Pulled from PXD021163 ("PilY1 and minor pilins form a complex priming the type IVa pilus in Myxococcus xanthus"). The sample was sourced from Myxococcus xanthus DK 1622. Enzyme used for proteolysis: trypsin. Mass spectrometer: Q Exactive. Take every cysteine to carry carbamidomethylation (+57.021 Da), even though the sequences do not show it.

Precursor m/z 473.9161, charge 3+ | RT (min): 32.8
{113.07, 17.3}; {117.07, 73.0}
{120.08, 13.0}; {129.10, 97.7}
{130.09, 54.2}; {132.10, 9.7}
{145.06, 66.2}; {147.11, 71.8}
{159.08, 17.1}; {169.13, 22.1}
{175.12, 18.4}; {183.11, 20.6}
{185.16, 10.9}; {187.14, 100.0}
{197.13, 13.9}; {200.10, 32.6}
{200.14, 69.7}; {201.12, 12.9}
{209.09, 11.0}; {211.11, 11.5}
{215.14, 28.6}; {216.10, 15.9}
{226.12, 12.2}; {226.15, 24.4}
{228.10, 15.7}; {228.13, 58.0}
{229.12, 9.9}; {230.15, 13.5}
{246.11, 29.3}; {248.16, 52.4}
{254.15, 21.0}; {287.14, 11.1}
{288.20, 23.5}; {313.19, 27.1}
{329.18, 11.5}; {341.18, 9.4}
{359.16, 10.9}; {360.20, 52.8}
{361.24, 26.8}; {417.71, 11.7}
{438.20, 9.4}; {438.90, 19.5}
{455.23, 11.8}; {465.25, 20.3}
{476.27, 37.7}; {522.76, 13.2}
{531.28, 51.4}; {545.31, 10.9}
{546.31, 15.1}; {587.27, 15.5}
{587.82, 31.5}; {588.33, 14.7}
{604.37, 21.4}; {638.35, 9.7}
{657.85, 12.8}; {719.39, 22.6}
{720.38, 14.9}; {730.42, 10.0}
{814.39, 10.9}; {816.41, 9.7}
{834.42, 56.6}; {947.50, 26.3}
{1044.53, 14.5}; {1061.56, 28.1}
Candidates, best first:
1. SGTLNLDDKDITK: almost certain, 99%
PTMs: none | Chemical formula: C59H102N16O24 | Error: +0.8 ppm | Explained intensity: 75% | Protein: YceI-like family protein (MXAN_5877, Q1D009) | Position in protein: 53-65 | Organism: Myxococcus xanthus
Peak identities: {"y1+": 147.11, "y2+": 248.16, "y3+": 361.24, "y4+": 476.27, "y5+": 604.37, "y6+": 719.39, "y6++": 360.20, "y7+": 834.42, "y7++": 417.71, "y8+": 947.50, "y9+": 1061.56, "y9++": 531.28, "y10++": 587.82, "y11++": 638.35, "b2+": 145.06, "b3+": 246.11, "y1-H2O+": 129.10, "y1-NH3+": 130.09, "y2-H2O+": 230.15, "y7-H2O+": 816.41, "y8-H2O++": 465.25, "y9-NH3+": 1044.53, "y9-NH3++": 522.76, "y12-H2O++": 657.85, "b3-H2O+": 228.10, "b4-H2O+": 341.18, "b5-H2O+": 455.23, "a2+": 117.07, "int. GT": 159.08, "int. TL-CO": 187.14, "int. TL-H2O": 197.13, "int. LN-CO": 200.14, "int. LD-CO": 201.12, "int. TL": 215.14, "int. LN": 228.13, "int. LD": 229.12, "int. TLN": 329.18, "int. DDK": 359.16}